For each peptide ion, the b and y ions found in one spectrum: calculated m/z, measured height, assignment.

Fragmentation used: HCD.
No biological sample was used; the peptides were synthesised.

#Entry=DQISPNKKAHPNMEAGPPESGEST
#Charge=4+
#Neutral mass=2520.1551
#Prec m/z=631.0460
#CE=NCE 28
120.0655:166[y1]  207.0975:200[y2]  244.0928:162[b2]  336.1401:11[y3]  357.1768:38[b3]
393.1616:49[y4]  480.1936:24[y5]  487.9138:8[b13+++]  530.9280:58[b14+++]  554.6070:40[b15+++]
560.2989:34[b10++]  573.6141:106[b16+++]  605.9651:108[b17+++]  638.3160:38[b18+++]  665.8467:23[b12++]
681.3302:43[b19+++]  706.2890:76[y7]  731.3670:40[b13++]  772.3622:15[b22+++]  795.8883:75[b14++]
803.3417:19[y8]  831.4069:127[b15++]  859.9176:999[b16++]  908.4440:98[b17++]  1021.4916:76[b19++]
1065.0077:16[b20++]  1093.5184:42[b21++]  1119.5906:16[b10]
//

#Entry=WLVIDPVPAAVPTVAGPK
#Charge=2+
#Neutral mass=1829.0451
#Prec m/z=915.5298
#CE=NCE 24
300.1707:477[b2]  372.2242:35[y4]  399.2391:477[b3]  504.2979:123[y11++]  512.3231:102[b4]
602.3585:99[y13++]  627.3501:310[b5]  659.8719:39[y14++]  669.3930:125[y7]  765.9481:63[y16++]
768.4614:34[y8]  823.4713:157[b7]  1007.5884:859[y11]  1106.6569:57[y12]  1203.7096:999[y13]
1318.7366:477[y14]  1431.8206:164[y15]  1530.8890:77[y16]
//

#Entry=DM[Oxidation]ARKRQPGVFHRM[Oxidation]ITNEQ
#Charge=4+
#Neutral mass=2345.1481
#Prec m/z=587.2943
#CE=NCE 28
147.0764:315[y1]  276.1190:22[y2]  387.7056:11[b6++]  390.1619:12[y3]  532.6160:21[b13+++]
578.3062:48[b10++]  581.6279:40[b14+++]  619.3225:77[b15+++]  619.6564:72[y15+++]  651.8404:21[b11++]
653.0051:107[b16+++]  691.0194:484[b17+++]  720.3699:11[b12++]  734.0336:999[b18+++]
//

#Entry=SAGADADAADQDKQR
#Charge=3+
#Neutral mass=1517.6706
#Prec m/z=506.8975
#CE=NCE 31
159.0764:403[b2]  216.0979:256[b3]  466.2332:213[y8++]  523.7467:163[y9++]  559.2653:249[y10++]
616.7787:579[y11++]  652.2973:241[y12++]  680.8080:999[y13++]  789.3849:133[y6]  860.4221:146[y7]
//

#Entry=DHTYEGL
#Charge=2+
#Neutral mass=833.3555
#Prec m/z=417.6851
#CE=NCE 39
132.1019:540[y1]  189.1234:228[y2]  253.0931:999[b2]  354.1408:444[b3]  517.2042:56[b4]
646.2467:14[b5]  703.2682:7[b6]
//

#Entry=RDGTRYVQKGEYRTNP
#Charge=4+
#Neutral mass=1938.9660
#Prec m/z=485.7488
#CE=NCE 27
116.0706:258[y1]  272.1353:38[b2]  293.6564:39[b5++]  368.8685:17[b9+++]  375.1881:19[b6++]
387.8756:50[b10+++]  424.7223:118[b7++]  430.8898:94[b11+++]  482.7460:36[y8++]  487.2623:36[y4]
488.7516:285[b8++]  537.2780:27[b13+++]  552.7991:263[b9++]  556.9532:111[y14+++]  570.9605:18[b14+++]
595.2956:14[y15+++]  608.9749:999[b15+++]  645.8311:27[b11++]  650.3256:138[y5]  677.8411:13[y11++]
779.3682:48[y6]  836.3897:126[y7]
//